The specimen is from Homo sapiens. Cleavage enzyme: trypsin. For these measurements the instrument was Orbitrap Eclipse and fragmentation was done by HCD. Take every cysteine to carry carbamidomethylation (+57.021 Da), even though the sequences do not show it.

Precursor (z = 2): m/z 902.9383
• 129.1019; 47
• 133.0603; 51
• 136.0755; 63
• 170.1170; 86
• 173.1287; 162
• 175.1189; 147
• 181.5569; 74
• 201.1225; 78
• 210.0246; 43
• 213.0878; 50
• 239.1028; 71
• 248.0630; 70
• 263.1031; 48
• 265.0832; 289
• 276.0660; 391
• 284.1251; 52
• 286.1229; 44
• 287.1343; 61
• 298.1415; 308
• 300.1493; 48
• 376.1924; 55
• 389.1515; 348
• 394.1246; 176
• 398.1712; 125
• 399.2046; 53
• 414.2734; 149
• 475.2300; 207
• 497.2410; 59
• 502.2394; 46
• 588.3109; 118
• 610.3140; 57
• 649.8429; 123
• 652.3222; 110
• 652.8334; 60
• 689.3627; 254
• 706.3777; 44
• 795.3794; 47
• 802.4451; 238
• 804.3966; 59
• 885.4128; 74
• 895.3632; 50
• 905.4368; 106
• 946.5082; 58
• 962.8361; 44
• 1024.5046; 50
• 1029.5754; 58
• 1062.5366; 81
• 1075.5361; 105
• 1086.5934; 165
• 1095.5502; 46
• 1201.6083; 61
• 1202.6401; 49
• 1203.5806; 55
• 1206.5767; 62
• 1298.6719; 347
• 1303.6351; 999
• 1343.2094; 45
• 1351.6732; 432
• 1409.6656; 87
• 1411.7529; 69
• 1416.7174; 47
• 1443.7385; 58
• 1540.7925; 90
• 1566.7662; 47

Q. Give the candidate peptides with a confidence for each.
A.
#1 DCLIPMGITSENVAER | 0.90

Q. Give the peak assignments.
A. 175.12 (y1), 276.07 (b2), 286.12 (internal PMG), 287.13 (y2-17), 389.15 (b3), 399.20 (internal IPMG), 502.24 (b4), 588.31 (y5), 652.32 (y12^2), 804.40 (y7), 905.44 (y8), 1075.54 (y10), 1206.58 (y11), 1303.64 (y12), 1416.72 (y13)

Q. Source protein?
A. 3-ketoacyl-CoA thiolase, peroxisomal (ACAA1, P09110), residues 176 to 191.

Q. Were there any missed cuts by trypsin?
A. No missed sites.

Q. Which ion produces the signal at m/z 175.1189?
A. m/z 175.1189 is identified as y1, representing the last residue (R), charge 1+.